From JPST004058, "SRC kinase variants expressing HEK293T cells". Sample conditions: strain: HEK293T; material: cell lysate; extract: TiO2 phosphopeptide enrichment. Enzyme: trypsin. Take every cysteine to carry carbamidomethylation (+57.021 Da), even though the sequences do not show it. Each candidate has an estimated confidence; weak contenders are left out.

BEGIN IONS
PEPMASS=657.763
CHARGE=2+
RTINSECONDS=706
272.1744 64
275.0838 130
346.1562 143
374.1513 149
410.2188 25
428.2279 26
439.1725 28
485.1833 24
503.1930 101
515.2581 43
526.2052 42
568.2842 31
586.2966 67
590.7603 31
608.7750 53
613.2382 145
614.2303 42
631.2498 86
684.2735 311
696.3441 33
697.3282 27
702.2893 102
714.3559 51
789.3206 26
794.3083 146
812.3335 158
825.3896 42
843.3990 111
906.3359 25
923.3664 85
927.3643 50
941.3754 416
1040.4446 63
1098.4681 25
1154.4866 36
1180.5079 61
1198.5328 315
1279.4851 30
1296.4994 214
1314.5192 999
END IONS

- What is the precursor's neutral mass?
  M = (m/z − 1.00728) × 2 = 1313.511 Da.

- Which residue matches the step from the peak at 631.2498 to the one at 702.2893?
  Difference 71.0395, in line with alanine (A) (residue mass 71.0371).

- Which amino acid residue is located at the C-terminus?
  Arginine [R].

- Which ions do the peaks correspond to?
  272.1744 -> y2 +PR | 439.1725 -> y3 +S[Phospho] | 526.2052 -> y4 +S | 613.2382 -> y5 +S | 684.2735 -> y6 +A | 812.3335 -> y7 +Q | 941.3754 -> y8 +E | 1040.4446 -> y9 +V | 1154.4866 -> y11 +GG | 275.0838 -> b3 +CGG | 374.1513 -> b4 +V | 503.1930 -> b5 +E | 631.2498 -> b6 +Q | 702.2893 -> b7 +A | 789.3206 -> b8 +S | 428.2279 -> y4-98 | 515.2581 -> y5-98 | 586.2966 -> y6-98 | 714.3559 -> y7-98 | 843.3990 -> y8-98 | 923.3664 -> y8-18 | 485.1833 -> b5-18 | 614.2303 -> b6-17 | 346.1562 -> a4 | 608.7750 -> precursor-98^2 | 1314.5192 -> precursor

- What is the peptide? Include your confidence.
  CGGVEQASSS[Phospho]PR [very high]

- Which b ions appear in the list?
  b3, b4, b5, b6, b7 and b8.

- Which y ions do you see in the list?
  y2, y3, y4, y5, y6, y7, y8, y9 and y11.

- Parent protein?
  Zinc finger MYM-type protein 4 (ZMYM4, Q5VZL5), residues 1232 to 1243.